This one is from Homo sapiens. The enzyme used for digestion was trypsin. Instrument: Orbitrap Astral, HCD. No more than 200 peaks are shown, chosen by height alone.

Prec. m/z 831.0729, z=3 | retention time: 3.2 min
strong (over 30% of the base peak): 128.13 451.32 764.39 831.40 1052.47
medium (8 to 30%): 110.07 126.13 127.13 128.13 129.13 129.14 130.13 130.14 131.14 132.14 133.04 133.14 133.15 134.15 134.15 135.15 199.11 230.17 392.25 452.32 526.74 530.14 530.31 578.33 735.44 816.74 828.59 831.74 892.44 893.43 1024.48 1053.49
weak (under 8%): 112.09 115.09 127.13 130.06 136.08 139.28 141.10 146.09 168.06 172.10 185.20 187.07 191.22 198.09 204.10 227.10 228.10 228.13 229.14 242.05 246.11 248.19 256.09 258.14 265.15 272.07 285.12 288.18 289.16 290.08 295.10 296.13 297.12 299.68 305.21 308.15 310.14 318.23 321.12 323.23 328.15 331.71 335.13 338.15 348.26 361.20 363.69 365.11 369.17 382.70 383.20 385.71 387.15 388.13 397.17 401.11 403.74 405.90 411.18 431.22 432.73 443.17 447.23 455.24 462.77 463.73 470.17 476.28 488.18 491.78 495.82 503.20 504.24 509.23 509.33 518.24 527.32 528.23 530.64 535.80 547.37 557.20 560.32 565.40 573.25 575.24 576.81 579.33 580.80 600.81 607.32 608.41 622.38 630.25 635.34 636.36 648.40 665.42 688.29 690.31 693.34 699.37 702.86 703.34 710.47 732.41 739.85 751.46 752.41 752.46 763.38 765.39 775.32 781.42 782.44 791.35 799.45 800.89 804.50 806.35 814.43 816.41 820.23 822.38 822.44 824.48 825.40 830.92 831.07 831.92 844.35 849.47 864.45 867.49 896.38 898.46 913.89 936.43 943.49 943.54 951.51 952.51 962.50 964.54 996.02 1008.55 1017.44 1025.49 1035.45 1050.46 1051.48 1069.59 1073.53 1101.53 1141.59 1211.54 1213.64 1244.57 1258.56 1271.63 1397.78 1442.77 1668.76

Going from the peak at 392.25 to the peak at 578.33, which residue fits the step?
They sit 186.08 apart, and that matches tryptophan (W) (residue mass 186.08).

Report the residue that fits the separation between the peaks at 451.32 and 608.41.
Peak-to-peak difference 157.09; matches arginine (R) with citrullination, residue mass 157.09.

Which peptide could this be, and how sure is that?
[TMTpro]-SWGEQC[Carbamidomethyl]PETSGTDSGR[Deamidated]K[TMTpro], probability 90%

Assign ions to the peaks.
126.13 (tag reporter), 127.13 (tag reporter), 127.13 (tag reporter), 128.13 (tag reporter), 128.13 (tag reporter), 129.13 (tag reporter), 129.14 (tag reporter), 130.13 (tag reporter), 130.14 (tag reporter), 131.14 (tag reporter), 132.14 (tag reporter), 133.04 (Imm-C(cam)), 133.14 (tag reporter), 133.15 (tag reporter), 134.15 (tag reporter), 134.15 (tag reporter), 135.15 (tag reporter), 305.21 (intact tag), 310.14 (PET-H2O internal), 328.15 (PET internal), 392.25 (b1), 451.32 (y1), 452.32 (y1 isotope), 488.18 (C[Carbamidomethyl]PET internal), 560.32 (b2-H2O), 573.25 (PETSGT internal), 578.33 (b2), 579.33 (b2 isotope), 607.32 (y9 2+), 608.41 (y2), 635.34 (b3), 648.40 (y3-NH3), 665.42 (y3), 735.44 (y4-NH3), 752.46 (y4), 764.39 (b4), 765.39 (b4 isotope), 825.40 (p-NH3 3+), 831.07 (p 3+), 849.47 (y5-H2O), 864.45 (a5), 867.49 (y5), 892.44 (b5), 951.51 (y6-NH3), 952.51 (y6-NH3 isotope), 1024.48 (a6), 1035.45 (b6-NH3), 1052.47 (b6), 1213.64 (y9)

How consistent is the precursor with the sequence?
By calculation the m/z is 831.0720, which means an error of +1.1 ppm.

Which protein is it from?
Inositol-trisphosphate 3-kinase B (ITPKB, P27987), residues 204 to 220.